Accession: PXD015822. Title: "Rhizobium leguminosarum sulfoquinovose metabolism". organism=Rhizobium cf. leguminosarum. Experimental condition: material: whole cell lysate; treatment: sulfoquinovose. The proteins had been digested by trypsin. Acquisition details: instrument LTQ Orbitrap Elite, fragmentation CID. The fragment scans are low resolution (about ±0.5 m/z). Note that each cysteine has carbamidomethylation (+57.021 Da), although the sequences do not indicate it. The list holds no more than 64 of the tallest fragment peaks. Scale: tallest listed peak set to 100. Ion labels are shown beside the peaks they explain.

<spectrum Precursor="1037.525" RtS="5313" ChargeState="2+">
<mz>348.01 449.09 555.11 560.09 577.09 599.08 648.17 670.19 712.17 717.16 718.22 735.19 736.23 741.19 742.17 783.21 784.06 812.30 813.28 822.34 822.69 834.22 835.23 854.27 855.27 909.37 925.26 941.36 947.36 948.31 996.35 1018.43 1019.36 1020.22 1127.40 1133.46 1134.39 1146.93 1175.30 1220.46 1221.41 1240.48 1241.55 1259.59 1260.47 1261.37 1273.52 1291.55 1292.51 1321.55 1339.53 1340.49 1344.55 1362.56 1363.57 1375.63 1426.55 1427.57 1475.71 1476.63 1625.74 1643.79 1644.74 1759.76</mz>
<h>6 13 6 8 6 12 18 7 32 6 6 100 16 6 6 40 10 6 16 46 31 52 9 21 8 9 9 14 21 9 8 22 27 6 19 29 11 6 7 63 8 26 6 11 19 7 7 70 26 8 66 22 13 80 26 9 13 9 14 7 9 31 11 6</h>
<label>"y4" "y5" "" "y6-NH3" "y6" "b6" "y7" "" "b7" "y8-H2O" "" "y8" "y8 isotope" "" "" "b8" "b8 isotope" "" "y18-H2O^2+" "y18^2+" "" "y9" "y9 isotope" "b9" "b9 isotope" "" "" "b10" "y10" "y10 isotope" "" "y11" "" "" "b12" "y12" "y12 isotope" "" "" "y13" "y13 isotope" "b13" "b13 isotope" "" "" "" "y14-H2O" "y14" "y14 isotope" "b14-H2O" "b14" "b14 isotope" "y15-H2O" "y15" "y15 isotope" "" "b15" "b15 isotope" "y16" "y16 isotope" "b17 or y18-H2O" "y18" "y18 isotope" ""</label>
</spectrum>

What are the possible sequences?
AMLDPALAASDALVSAQTGSGK
Conf.: confident, 99%

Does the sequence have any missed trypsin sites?
No missed sites.

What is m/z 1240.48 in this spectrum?
The ion b13 gives the peak at m/z 1240.48; it corresponds to the first 13 residues (AMLDPALAASDAL), charge 1+.